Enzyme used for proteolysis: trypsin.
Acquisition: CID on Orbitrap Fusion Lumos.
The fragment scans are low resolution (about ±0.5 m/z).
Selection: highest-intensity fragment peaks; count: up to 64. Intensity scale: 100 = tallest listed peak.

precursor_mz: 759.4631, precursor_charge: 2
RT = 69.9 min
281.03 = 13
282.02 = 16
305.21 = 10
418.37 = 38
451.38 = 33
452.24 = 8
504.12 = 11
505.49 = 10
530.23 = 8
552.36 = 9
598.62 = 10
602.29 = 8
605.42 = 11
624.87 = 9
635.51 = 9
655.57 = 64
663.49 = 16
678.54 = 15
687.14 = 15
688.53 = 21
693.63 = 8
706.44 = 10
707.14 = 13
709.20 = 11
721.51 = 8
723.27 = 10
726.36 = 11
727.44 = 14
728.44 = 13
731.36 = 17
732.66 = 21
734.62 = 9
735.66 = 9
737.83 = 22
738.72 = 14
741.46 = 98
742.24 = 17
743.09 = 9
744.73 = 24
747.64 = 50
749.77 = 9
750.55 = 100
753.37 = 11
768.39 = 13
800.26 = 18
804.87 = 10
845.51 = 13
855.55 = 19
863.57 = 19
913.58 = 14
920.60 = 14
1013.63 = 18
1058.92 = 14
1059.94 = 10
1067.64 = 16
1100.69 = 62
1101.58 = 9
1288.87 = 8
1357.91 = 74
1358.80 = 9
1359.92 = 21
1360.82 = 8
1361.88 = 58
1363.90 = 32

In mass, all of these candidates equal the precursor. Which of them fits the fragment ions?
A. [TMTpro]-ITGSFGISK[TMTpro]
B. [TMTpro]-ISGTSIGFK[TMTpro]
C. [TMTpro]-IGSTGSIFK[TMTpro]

B, which is [TMTpro]-ISGTSIGFK[TMTpro]. Count of matched b and y ions: 6 for A, 14 for B and 8 for C.

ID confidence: near certain
Peak assignments: {"418.37": "b1", "451.38": "y1", "452.24": "y1+i", "505.49": "b2", "635.51": "a4", "655.57": "y3", "663.49": "b4", "750.55": "precursor-H2O^2", "845.51": "b6-H2O", "855.55": "y5", "863.57": "b6", "920.60": "b7", "1013.63": "y7", "1067.64": "b8", "1100.69": "y8", "1101.58": "y8+i"}